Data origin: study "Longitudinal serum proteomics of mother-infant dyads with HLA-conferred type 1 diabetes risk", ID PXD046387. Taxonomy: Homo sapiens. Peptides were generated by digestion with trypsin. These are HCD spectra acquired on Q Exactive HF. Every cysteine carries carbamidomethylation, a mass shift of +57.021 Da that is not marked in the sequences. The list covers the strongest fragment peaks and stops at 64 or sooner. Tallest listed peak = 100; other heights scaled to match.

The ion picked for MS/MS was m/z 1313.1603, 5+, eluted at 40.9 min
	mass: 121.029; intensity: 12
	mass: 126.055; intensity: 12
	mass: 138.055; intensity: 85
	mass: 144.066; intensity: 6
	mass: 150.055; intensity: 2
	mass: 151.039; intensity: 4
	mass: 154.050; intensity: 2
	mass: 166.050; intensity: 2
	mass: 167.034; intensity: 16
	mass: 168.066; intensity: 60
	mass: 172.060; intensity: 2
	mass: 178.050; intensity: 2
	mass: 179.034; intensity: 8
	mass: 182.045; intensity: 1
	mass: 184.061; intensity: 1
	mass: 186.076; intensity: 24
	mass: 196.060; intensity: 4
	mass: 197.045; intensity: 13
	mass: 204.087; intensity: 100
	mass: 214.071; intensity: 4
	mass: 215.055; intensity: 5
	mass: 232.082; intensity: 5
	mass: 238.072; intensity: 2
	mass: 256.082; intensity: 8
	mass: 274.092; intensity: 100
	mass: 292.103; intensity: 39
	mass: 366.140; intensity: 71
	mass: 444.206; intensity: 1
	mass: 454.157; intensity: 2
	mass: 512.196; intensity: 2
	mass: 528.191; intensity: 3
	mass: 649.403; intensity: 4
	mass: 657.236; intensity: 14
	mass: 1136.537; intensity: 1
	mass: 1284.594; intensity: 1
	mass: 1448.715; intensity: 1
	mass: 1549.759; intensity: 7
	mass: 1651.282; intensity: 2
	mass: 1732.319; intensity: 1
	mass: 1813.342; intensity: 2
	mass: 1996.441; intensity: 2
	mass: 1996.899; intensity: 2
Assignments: none made
First choice: no confident match
Observed mass: 6560.765 Da